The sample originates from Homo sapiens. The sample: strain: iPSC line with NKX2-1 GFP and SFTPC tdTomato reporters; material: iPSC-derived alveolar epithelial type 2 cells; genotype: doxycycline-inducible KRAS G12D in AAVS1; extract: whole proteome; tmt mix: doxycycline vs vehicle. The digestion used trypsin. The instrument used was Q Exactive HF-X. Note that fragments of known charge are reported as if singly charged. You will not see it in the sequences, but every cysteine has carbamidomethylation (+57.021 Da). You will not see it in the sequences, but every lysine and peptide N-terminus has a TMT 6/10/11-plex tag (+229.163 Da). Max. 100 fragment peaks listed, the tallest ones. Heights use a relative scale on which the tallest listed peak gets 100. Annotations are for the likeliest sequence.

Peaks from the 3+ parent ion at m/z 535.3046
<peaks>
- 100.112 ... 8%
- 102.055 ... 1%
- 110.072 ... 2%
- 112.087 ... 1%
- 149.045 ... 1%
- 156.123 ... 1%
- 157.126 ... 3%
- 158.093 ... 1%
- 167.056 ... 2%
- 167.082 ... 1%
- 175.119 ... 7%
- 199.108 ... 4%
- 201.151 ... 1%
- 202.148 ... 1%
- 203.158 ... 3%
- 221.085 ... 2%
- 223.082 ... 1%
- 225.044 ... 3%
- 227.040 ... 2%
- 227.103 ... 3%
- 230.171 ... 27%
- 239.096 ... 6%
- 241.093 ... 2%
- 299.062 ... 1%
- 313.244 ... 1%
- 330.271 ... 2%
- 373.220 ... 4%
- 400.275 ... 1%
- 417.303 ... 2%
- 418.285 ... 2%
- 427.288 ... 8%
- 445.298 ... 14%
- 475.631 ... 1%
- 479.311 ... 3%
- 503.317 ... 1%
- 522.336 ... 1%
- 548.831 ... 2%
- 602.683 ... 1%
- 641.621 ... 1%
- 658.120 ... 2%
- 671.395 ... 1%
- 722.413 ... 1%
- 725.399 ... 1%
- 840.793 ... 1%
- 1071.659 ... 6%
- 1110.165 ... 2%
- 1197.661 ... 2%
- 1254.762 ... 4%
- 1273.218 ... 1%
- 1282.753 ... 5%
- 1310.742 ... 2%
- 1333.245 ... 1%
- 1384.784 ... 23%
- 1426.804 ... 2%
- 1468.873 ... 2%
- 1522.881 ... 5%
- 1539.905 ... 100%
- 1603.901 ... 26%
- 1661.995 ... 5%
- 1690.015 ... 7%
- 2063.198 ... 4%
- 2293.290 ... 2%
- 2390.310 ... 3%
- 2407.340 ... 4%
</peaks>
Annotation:
ion	m/z
y1	175.12
b4++	479.31
b5	1071.66
b7	1282.75
y1-NH3	158.09
y8-CH4SO	1197.66
a7	1254.76
p	1603.90
Imm-E	102.06
Imm-R-NH3	112.09
tag ion	230.17
Top candidate: LKQENPNM(+15.99)R [high, 90%]
Mods: oxidation on M8 | Calculated mass: 1602.8918 Da | Precursor error: +0.1 ppm | Explained intensity: 24% | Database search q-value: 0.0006 | Precursor neutral mass: 1602.892 Da